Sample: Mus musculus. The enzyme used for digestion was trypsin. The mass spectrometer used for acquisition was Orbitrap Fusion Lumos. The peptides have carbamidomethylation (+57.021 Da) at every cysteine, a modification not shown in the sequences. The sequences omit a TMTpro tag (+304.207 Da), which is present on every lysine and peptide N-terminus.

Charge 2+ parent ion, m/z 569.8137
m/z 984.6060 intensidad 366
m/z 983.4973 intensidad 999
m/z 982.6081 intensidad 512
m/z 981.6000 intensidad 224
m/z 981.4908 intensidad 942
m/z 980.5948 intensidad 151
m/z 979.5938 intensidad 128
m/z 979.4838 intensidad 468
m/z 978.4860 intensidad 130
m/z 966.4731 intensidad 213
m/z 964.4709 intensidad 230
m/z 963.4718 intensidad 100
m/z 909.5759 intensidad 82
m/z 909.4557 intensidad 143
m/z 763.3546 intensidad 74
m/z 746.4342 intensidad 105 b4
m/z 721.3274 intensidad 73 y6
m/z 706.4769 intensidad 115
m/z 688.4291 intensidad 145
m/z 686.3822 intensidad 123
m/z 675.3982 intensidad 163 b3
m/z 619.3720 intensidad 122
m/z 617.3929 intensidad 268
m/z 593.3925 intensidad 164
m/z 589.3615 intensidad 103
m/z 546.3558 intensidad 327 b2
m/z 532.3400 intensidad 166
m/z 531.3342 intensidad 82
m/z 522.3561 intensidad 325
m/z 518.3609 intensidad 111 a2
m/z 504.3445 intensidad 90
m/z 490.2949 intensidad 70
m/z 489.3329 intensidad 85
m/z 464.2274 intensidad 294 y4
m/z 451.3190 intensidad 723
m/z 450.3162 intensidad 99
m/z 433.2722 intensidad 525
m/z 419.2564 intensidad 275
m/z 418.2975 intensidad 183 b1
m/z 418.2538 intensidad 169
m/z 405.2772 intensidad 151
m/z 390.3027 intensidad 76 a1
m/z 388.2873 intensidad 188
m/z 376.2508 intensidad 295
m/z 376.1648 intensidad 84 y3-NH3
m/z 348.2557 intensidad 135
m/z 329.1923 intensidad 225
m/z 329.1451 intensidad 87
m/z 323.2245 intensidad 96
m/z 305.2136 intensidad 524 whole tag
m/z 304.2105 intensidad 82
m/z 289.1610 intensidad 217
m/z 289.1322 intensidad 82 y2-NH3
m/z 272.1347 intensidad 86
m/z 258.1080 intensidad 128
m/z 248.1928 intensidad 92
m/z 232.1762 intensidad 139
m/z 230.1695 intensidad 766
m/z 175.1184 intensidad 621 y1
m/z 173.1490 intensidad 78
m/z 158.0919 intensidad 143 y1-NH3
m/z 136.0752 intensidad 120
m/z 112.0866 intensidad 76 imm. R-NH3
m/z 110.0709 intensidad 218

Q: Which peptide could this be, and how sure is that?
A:
#1 LQEASMR (confidence 90%)

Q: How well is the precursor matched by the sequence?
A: That is an error of -0.7 ppm, since the calculated m/z is 569.8141.

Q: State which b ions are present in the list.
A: b1, b2, b3 and b4.